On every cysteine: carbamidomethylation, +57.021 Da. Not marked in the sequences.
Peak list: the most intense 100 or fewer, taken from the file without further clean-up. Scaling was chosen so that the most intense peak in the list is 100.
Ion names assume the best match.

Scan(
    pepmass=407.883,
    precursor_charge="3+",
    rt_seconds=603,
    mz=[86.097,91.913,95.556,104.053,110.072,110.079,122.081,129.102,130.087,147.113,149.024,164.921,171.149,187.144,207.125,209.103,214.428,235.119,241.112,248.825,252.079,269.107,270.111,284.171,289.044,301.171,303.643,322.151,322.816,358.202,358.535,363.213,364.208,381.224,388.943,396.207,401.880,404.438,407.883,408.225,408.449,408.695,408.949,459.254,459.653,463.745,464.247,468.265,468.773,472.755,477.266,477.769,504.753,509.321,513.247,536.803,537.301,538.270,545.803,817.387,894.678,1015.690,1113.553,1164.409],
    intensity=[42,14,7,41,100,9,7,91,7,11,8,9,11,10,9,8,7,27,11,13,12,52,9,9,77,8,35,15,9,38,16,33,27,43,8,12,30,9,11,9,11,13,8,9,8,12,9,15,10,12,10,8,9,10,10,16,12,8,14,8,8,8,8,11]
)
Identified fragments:
* 147.11 = y1
* 284.17 = y2
* 381.22 = y3
* 509.32 = y4
* 477.27 = y8(2+)
* 545.80 = y9(2+)
* 269.11 = b2
* 538.27 = b9(2+)
* 129.10 = y1-18
* 130.09 = y1-17
* 363.21 = y3-18
* 468.27 = y8-18(2+)
* 536.80 = y9-18(2+)
* 241.11 = a2
* 401.88 = precursor-18(3+)
* 407.88 = precursor(3+)
* 207.13 = internal-PH-28
* 235.12 = internal-PH
* 86.10 = L/I immonium
* 104.05 = M immonium
* 110.07 = H immonium
* 270.11 = b2 13C
* 477.77 = y8(2+) 13C
* 537.30 = y9-18(2+) 13C
Rank 1: MHTETIKPHK [good]
Elemental formula: C53H88N16O15S

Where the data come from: Species: Homo sapiens. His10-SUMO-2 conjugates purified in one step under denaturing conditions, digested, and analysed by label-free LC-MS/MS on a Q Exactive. Sample details: strain: U2OS; extract: His10-SUMO-2 conjugate purification (denaturing). The sample was digested using trypsin. Fragmentation was carried out by HCD.